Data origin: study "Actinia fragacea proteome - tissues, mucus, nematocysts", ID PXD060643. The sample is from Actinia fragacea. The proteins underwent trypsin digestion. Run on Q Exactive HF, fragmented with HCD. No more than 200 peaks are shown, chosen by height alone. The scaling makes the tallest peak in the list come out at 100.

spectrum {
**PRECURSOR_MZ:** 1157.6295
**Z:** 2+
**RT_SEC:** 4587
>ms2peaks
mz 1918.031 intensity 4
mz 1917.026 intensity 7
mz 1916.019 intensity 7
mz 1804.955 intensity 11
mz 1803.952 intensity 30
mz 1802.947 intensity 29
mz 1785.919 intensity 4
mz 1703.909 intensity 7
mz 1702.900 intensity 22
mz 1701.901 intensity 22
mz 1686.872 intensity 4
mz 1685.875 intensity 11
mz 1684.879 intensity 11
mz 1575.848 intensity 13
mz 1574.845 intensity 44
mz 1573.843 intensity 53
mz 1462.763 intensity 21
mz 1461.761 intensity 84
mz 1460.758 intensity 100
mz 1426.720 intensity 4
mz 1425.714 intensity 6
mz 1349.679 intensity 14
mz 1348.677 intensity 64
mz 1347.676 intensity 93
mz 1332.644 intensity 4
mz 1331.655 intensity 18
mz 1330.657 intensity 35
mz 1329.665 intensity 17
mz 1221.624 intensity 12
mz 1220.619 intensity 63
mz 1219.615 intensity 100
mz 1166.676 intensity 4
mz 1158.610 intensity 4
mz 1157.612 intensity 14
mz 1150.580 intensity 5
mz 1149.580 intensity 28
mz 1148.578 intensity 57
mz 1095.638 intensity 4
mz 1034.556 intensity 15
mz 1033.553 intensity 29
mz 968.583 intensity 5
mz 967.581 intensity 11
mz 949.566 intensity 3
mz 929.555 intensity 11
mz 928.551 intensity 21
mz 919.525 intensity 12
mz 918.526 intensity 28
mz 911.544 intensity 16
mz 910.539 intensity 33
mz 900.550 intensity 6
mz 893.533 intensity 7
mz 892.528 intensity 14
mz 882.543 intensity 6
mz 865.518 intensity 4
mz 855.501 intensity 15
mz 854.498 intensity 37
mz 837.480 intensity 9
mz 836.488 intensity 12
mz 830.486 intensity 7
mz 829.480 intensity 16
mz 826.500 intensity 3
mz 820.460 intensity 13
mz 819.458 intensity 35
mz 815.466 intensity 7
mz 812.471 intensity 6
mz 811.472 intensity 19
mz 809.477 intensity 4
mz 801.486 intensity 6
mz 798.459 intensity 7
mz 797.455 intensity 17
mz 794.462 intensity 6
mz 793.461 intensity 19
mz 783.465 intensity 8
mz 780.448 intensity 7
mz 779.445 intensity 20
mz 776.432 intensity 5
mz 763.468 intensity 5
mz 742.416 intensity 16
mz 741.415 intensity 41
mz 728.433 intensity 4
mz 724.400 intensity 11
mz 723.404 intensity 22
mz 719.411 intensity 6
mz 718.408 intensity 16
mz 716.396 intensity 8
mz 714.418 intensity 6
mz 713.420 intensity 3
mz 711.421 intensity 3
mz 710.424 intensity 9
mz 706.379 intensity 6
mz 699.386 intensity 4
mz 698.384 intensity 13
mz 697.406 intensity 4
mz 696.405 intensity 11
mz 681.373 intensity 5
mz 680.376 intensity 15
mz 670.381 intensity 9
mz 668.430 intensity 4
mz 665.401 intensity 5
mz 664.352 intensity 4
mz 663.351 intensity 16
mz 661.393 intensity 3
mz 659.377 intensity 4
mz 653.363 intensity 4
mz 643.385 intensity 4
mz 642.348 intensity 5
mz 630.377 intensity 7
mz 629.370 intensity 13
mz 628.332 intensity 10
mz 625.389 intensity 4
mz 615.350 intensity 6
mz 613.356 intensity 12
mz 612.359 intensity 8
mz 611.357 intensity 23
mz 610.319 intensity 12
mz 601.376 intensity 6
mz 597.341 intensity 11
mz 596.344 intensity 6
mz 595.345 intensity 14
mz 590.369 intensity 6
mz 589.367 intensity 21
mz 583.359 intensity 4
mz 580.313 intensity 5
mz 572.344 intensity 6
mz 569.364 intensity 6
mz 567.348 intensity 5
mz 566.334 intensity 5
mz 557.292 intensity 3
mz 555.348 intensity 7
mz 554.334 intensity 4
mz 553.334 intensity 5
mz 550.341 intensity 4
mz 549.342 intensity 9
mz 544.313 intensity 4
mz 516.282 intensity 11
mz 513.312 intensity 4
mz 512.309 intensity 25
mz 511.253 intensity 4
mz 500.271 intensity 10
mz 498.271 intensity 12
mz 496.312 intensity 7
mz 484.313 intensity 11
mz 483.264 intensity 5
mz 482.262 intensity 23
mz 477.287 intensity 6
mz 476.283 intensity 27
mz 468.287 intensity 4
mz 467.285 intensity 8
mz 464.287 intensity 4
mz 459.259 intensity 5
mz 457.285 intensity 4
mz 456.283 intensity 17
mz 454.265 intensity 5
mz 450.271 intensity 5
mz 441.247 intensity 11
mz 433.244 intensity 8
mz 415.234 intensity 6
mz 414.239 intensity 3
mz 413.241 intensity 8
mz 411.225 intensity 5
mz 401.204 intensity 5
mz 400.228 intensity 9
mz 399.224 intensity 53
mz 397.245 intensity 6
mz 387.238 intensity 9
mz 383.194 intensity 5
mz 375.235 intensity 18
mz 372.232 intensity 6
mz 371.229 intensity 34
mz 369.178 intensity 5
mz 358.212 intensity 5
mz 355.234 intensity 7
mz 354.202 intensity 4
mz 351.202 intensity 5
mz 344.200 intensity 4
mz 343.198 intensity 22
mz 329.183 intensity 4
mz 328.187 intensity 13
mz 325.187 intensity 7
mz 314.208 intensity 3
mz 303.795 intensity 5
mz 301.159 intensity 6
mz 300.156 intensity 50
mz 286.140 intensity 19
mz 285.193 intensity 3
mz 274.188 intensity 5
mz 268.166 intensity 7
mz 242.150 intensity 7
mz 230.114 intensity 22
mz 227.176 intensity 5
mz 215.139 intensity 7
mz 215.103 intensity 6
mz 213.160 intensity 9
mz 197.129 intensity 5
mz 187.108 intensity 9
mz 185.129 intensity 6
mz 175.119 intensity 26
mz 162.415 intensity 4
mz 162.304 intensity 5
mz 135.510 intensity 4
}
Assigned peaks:
mz,ion
175.119,y1
274.188,y2
375.235,y3
476.283,y4
589.367,y5
718.408,y6
819.458,y7
918.526,y8
1033.553,y9
1148.578,y10
1219.615,y11
1347.676,y12
1460.758,y13
1573.843,y14
1701.901,y15
1802.947,y16
1916.019,y17
185.129,b2
300.156,b3
399.224,b4
512.309,b5
613.356,b6
741.415,b7
854.498,b8
967.581,b9
1095.638,b10
1166.676,b11
358.212,y3-17
459.259,y4-17
572.344,y5-17
1329.665,y12-18
1330.657,y12-17
1684.879,y15-17
1785.919,y16-17
595.345,b6-18
723.404,b7-18
836.488,b8-18
837.480,b8-17
949.566,b9-18
371.229,a4
484.313,a5
713.420,a7
826.500,a8
187.108,internal-DV-28
197.129,internal-LT-18
213.160,internal-VL
215.103,internal-DV
215.139,internal-LT
227.176,internal-LL
230.114,internal-TQ
242.150,internal-QL
286.140,internal-ADV
314.208,internal-VLT
325.187,internal-LTQ-18
328.187,internal-DVL
343.198,internal-LTQ
355.234,internal-QLL
456.283,internal-LTQL
301.159,b3 iso1
344.200,internal-LTQ iso1
372.232,a4 iso1
400.228,b4 iso1
457.285,internal-LTQL iso1
477.287,y4 iso1
513.312,b5 iso1
590.369,y5 iso1
596.344,b6-18 iso1
719.411,y6 iso1
724.400,b7-18 iso1
742.416,b7 iso1
820.460,y7 iso1
855.501,b8 iso1
919.525,y8 iso1
968.583,b9 iso1
1034.556,y9 iso1
1149.580,y10 iso1
1150.580,y10 iso2
1220.619,y11 iso1
1221.624,y11 iso2
1331.655,y12-17 iso1
1348.677,y12 iso1
1349.679,y12 iso2
1461.761,y13 iso1
1462.763,y13 iso2
1574.845,y14 iso1
1575.848,y14 iso2
1685.875,y15-17 iso1
1686.872,y15-17 iso2
1702.900,y15 iso1
1703.909,y15 iso2
1803.952,y16 iso1
1804.955,y16 iso2
1917.026,y17 iso1
1918.031,y17 iso2
Top candidate: IADVLTQLLQADDVTELTTVR
How sure: 0.99
Alternatives: none
Modified residues: none | Share of listed intensity explained: 69% | Cleavages seen: 19 of 20 | Source protein: Apoptosis inhibitor 5-like (LOC116306819, A0A6P8J5X7) | Position in protein: 100-120 | Residues the ladder does not order: I1-A2